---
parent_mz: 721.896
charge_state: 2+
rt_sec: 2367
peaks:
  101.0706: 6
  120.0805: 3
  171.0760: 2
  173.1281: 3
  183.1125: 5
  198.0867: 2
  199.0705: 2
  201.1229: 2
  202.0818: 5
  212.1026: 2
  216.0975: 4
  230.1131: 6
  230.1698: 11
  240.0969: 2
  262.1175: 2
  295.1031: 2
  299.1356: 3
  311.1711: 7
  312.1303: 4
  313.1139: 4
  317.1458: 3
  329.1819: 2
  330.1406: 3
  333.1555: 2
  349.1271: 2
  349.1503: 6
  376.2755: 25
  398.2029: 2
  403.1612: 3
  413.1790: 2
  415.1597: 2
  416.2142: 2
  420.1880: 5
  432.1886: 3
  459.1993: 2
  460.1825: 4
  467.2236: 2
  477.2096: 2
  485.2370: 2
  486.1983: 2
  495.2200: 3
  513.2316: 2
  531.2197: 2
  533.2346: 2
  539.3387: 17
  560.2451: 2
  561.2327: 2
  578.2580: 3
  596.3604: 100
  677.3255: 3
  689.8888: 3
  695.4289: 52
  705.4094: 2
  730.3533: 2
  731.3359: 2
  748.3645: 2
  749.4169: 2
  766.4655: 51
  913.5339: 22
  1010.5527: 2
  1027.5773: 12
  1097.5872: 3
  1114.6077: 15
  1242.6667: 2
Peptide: VTQSNFAVGYK[+229.1629] [0.99]
Explained intensity: 88%
Residues whose order the peaks leave open: V1-T2
What each peak is: 376.2755 y1, 539.3387 y2, 596.3604 y3, 695.4289 y4, 766.4655 y5, 913.5339 y6, 1027.5773 y7, 1114.6077 y8, 1242.6667 y9, 201.1229 b2, 329.1819 b3, 416.2142 b4, 677.3255 b6, 748.3645 b7, 1010.5527 y7-17, 1097.5872 y8-17, 183.1125 b2-18, 311.1711 b3-18, 398.2029 b4-18, 513.2316 b5-17, 730.3533 b7-18, 731.3359 b7-17, 173.1281 a2, 198.0867 int(QS-18), 202.0818 int(SN), 212.1026 int(TQ-18), 216.0975 int(QS), 230.1131 int(TQ), 262.1175 int(NF), 299.1356 int(TQS-18), 312.1303 int(QSN-18), 317.1458 int(TQS), 330.1406 int(QSN), 333.1555 int(NFA), 349.1503 int(SNF), 420.1880 int(SNFA), 477.2096 int(QSNF), 101.0706 imm(Q), 120.0805 imm(F), 230.1698 cleaved tag

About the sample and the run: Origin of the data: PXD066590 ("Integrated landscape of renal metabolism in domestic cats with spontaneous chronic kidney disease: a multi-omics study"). Sample species: Felis catus. Recorded for this sample: material: kidney medulla. Digest: trypsin. Measured on Orbitrap Fusion Lumos.